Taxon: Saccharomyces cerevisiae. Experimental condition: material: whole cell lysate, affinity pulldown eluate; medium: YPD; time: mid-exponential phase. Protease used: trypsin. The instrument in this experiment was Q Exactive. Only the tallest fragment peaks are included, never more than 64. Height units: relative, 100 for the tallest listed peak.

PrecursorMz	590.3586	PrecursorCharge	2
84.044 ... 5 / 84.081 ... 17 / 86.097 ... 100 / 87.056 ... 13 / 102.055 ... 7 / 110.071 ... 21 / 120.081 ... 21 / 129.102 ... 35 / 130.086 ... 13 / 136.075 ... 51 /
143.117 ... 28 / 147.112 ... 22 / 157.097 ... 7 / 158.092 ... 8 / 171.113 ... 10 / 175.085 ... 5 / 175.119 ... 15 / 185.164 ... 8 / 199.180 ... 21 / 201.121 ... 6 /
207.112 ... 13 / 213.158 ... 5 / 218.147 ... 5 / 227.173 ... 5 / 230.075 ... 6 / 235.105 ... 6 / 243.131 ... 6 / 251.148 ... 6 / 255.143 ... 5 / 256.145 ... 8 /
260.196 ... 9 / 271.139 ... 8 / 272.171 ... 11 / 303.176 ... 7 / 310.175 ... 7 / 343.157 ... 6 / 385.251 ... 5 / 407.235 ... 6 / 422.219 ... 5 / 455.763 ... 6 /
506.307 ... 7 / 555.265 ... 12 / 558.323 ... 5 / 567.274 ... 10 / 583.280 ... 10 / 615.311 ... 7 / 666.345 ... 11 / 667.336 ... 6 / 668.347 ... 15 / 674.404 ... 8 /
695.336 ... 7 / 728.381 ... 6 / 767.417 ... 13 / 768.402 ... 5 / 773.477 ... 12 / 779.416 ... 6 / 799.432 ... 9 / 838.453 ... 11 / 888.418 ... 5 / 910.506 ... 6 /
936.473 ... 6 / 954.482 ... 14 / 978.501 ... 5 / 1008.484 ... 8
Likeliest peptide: GVIHVITAELK [near certain, 99%]
Formula: C54H94N14O15
Precursor error: +0.3 ppm
Share of listed intensity explained: 36%
Bonds covered: 6 of 10
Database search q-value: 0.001
From protein: Morphogenesis-related protein MSB1 (MSB1, P21339)
Residues: 76-86
Taxon: Saccharomyces cerevisiae
Neutral mass: 1178.703 Da
Order taken from the database: G1-V2, I6-E9
Fragment ions:
84.044 ... 5 [imm. E-H2O] / 84.081 ... 17 [imm. K-NH3] / 86.097 ... 100 [imm. L/I] / 87.056 ... 13 [?] / 102.055 ... 7 [imm. E] / 110.071 ... 21 [imm. H] / 120.081 ... 21 [?] / 129.102 ... 35 [a2] / 130.086 ... 13 [y1-NH3] / 136.075 ... 51 [?] /
143.117 ... 28 [?] / 147.112 ... 22 [y1] / 157.097 ... 7 [b2] / 158.092 ... 8 [?] / 171.113 ... 10 [?] / 175.085 ... 5 [?] / 175.119 ... 15 [?] / 185.164 ... 8 [?] / 199.180 ... 21 [?] / 201.121 ... 6 [?] /
207.112 ... 13 [?] / 213.158 ... 5 [?] / 218.147 ... 5 [?] / 227.173 ... 5 [?] / 230.075 ... 6 [?] / 235.105 ... 6 [?] / 243.131 ... 6 [?] / 251.148 ... 6 [?] / 255.143 ... 5 [?] / 256.145 ... 8 [?] /
260.196 ... 9 [y2] / 271.139 ... 8 [?] / 272.171 ... 11 [?] / 303.176 ... 7 [?] / 310.175 ... 7 [?] / 343.157 ... 6 [?] / 385.251 ... 5 [?] / 407.235 ... 6 [b4] / 422.219 ... 5 [?] / 455.763 ... 6 [y8++] /
506.307 ... 7 [b5] / 555.265 ... 12 [?] / 558.323 ... 5 [?] / 567.274 ... 10 [?] / 583.280 ... 10 [?] / 615.311 ... 7 [?] / 666.345 ... 11 [?] / 667.336 ... 6 [?] / 668.347 ... 15 [?] / 674.404 ... 8 [y6] /
695.336 ... 7 [?] / 728.381 ... 6 [?] / 767.417 ... 13 [?] / 768.402 ... 5 [?] / 773.477 ... 12 [y7] / 779.416 ... 6 [?] / 799.432 ... 9 [?] / 838.453 ... 11 [?] / 888.418 ... 5 [?] / 910.506 ... 6 [?] /
936.473 ... 6 [?] / 954.482 ... 14 [?] / 978.501 ... 5 [?] / 1008.484 ... 8 [?]